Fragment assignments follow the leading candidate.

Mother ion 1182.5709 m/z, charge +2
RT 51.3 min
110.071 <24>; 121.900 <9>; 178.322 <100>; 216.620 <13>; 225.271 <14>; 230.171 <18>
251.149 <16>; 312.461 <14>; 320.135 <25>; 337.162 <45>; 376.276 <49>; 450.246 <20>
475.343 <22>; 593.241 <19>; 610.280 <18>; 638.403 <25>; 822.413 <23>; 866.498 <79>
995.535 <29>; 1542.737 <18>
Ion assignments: 376.28 [y1], 475.34 [y2], 638.40 [y3], 866.50 [y5], 995.54 [y6], 1542.74 [y11], 337.16 [b3], 450.25 [b4], 610.28 [b5], 822.41 [b7], 320.14 [b3-NH3], 593.24 [b5-NH3], 251.15 [int(HL)], 110.07 [H immonium], 230.17 [whole tag]
Shortlist:
1. QAHLC[+57.0215]VLASNC[+57.0215]DEPMYVK[+229.1629] (confidence 99%)
Modified residues: carbamidomethylation on C5, carbamidomethylation on C11 and a TMT 6/10/11-plex tag on K18
Molecular formula: C98[13C]4H163N26[15N]O31S3
Cleavages seen: 9 of 17
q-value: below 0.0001
Species: Homo sapiens
Precursor neutral mass: 2363.127 Da
Order not fixed by the main ion series: Q1-H3, V6-L7, A8-D12, P14-M15

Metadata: organism=Homo sapiens. Sample conditions: material: cultured cells. The proteins underwent trypsin digestion. Fragment spectra were generated by HCD and measured on Orbitrap Fusion Lumos.